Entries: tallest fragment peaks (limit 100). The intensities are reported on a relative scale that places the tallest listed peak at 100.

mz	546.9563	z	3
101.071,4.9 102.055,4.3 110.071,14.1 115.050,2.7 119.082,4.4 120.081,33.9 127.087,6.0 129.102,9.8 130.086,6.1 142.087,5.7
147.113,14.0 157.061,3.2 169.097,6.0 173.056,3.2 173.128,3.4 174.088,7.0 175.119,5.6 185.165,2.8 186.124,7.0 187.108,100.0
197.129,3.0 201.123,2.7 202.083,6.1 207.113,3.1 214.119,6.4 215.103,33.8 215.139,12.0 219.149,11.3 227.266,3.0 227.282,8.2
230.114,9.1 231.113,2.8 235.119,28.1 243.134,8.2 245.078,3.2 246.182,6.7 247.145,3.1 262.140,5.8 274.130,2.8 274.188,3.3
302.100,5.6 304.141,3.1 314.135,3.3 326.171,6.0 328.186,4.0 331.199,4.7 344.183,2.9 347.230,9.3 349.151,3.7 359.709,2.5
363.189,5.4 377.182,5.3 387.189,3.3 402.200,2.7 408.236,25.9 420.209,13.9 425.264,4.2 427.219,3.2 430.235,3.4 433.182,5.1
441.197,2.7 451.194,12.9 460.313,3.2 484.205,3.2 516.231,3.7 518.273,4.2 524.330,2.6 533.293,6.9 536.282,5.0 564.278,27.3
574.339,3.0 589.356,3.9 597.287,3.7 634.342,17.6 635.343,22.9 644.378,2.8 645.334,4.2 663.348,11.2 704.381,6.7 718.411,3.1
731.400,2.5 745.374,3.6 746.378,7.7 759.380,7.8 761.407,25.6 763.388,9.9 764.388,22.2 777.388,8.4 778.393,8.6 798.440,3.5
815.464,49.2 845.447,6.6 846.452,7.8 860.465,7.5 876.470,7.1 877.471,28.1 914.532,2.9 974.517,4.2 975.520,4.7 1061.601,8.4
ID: NSFTQFVPGHVHLR (secure, 99%)
PTMs: none
Error: +2.7 ppm
Share of listed intensity explained: 20%
Cleavages seen: 10 of 13
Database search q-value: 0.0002
Observed mass: 1637.847 Da
Cleavage: one end was not made by the enzyme
Peak labels: y7 at 815.46 | immonium F at 120.08 | y7^2+ at 408.24 | immonium H at 110.07 | y9 at 1061.60 | a2 at 174.09 | b2 at 202.08 | y1 at 175.12 | immonium Q at 101.07 | y5^2+ at 331.20 | y3 at 425.26 | b3 at 349.15 | y7-NH3 at 798.44 | y6 at 718.41 | y8 at 914.53 | y4 at 524.33 | y6^2+ at 359.71

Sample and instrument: Proteolysis was carried out with trypsin. Fragmentation used: HCD.